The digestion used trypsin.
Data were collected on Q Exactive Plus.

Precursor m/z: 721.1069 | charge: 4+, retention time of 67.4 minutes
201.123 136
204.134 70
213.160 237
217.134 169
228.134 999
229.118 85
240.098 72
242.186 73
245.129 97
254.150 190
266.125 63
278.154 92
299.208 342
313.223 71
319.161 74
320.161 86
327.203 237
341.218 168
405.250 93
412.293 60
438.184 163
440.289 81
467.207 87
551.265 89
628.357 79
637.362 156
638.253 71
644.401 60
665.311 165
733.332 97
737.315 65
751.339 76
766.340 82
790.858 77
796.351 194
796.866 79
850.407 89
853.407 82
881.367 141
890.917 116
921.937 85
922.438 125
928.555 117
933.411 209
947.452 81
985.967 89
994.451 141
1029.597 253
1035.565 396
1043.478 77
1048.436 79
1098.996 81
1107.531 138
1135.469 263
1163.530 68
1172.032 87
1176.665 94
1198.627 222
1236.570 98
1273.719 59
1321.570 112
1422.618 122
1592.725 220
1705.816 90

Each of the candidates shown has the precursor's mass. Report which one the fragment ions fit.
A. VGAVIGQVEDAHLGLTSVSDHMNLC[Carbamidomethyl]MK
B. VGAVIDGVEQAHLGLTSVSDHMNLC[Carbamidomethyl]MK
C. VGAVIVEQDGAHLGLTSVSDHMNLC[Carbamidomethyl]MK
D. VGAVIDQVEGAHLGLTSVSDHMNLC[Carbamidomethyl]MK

Candidate C, VGAVIVEQDGAHLGLTSVSDHMNLC[Carbamidomethyl]MK.

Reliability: 99%
Interpreted peaks: 228.134 (b3); 299.208 (a4); 1135.469 (y9); 327.203 (b4); 213.160 (internal VI); 1592.725 (y14); 933.411 (y7); 796.351 (y6); 341.218 (internal GAVI); 665.311 (y5); 438.184 (y3); 201.123 (internal VE-CO); 922.438 (y16++ isotope); 1422.618 (y12); 1321.570 (y11); 278.154 (y2); 1705.816 (y15); 985.967 (y18++); 551.265 (y4); 467.207 (y7++); 1172.032 (y21++); 921.937 (y16++); 229.118 (internal VE); 853.407 (y15++); 1098.996 (y20-NH3++); 440.289 (b5); 1048.436 (y8); 796.866 (y14++); 1043.478 (y19++); 266.125 (internal GAH); 412.293 (a5)